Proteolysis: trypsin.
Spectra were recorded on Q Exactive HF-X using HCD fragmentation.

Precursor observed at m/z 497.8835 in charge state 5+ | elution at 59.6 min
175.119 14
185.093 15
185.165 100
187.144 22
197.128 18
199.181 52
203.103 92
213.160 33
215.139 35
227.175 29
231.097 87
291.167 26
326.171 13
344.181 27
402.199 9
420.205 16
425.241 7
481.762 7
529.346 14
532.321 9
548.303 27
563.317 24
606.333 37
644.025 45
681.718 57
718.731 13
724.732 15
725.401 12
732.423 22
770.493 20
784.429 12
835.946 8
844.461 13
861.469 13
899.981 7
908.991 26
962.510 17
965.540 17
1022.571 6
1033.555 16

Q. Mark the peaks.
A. 291.17 [y3] | 420.21 [y4] | 548.30 [y5] | 732.42 [y7] | 861.47 [y8] | 962.51 [y9] | 481.76 [y9 2+] | 1033.56 [y10] | 844.46 [y15 2+] | 563.32 [y15 3+] | 908.99 [y16 2+] | 965.54 [y17 2+] | 644.03 [y17 3+] | 681.72 [y18 3+] | 724.73 [y19 3+] | 213.16 [b2] | 606.33 [b10 2+] | 402.20 [y4-H2O] | 835.95 [y15-NH3 2+] | 899.98 [y16-H2O 2+] | 425.24 [b4-H2O] | 185.17 [a2] | 187.14 [int(LT-CO)] | 197.13 [int(LT-H2O)] | 199.18 [int(LL-CO)] | 203.10 [int(TE-CO)] | 215.14 [int(LT)] | 227.18 [int(LL)] | 231.10 [int(TE)] | 326.17 [int(LTE-H2O)] | 344.18 [int(LTE)]

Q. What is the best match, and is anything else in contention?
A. VLTELLEQERLKATEAIKESGK (confident, 99%)

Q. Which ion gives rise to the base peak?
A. m/z 185.165 is assigned as a2, that is, the first 2 residues (VL), charge 1+, minus CO.

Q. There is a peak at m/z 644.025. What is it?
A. You are looking at y17 3+ at m/z 644.025, which corresponds to the last 17 residues (LEQERLKATEAIKESGK), charge 3+.

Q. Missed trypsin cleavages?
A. Number missed: 3, directly after R10, K12 and K18.

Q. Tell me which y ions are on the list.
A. y3, y4, y5, y7, y8, y9, y10, y15, y16, y17, y18 and y19.